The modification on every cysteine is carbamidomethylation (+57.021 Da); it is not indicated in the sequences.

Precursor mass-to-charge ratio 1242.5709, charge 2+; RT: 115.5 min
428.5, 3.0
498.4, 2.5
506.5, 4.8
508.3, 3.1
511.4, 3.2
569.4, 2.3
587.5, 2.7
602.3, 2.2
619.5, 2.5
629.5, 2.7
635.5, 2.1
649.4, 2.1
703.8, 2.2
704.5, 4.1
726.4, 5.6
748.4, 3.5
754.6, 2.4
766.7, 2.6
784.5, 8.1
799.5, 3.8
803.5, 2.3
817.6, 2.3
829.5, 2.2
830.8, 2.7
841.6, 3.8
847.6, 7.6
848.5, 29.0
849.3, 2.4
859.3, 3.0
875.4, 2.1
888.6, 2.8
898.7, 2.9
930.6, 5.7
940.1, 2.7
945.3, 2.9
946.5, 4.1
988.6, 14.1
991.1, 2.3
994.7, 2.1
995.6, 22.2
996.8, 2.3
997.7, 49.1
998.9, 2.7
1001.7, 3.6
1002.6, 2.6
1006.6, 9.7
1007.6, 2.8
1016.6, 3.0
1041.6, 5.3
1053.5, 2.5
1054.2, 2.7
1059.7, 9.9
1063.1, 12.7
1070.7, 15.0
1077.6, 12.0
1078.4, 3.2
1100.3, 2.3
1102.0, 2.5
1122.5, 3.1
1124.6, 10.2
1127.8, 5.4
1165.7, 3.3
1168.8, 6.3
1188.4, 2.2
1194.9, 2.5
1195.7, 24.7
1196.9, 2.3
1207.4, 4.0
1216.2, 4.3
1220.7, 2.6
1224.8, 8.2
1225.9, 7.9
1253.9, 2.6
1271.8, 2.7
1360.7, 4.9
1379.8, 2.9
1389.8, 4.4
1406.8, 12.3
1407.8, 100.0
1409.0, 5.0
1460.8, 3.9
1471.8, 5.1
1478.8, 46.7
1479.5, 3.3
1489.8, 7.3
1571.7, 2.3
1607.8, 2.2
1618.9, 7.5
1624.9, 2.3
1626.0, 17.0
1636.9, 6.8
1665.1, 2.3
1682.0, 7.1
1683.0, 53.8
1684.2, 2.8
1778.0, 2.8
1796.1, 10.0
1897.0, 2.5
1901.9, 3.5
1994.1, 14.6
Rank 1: TEEMPTLGFAPDAEFPCIHGEK[Label:13C(6)15N(2)]
Certainty: 99%
Mods: a heavy SILAC label on K22; Monoisotopic mass: 2483.1228 Da; Bond coverage: 12 of 21; Neutral mass: 2483.127 Da; Stretches of unproven order: T1-E3, P11-D12, P16-K22
Peaks accounted for:
848.5 y7
995.6 y8 +F
1124.6 y9 +E
1195.7 y10 +A
1407.8 y12 +PD
704.5 y12 2+
1478.8 y13 +A
1626.0 y14 +F
1683.0 y15 +G
1796.1 y16 +L
898.7 y16 2+
1897.0 y17 +T
1994.1 y18 +P
997.7 y18 2+
1063.1 y19 2+ +M
1006.6 b9
1077.6 b10 +A
1360.7 b13 +PDA
1489.8 b14 +E
1636.9 b15 +F
1389.8 y12-H2O
1460.8 y13-H2O
1607.8 y14-H2O
1778.0 y16-H2O
784.5 b7-H2O
841.6 b8-H2O
988.6 b9-H2O
1059.7 b10-H2O
1271.8 b12-H2O
1471.8 b14-H2O
1618.9 b15-H2O
849.3 y7 isotope
1007.6 b9 isotope
1078.4 b10 isotope
1409.0 y12 isotope
1684.2 y15 isotope

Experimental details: The sample derives from Staphylococcus aureus subsp. aureus str. Newman. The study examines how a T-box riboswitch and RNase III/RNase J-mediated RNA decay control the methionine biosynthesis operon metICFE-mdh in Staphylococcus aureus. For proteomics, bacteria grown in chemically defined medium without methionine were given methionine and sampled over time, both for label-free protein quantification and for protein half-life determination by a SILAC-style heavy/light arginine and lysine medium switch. The digestion used trypsin. Fragmented using CID. Fragment m/z values are accurate only to about 0.5.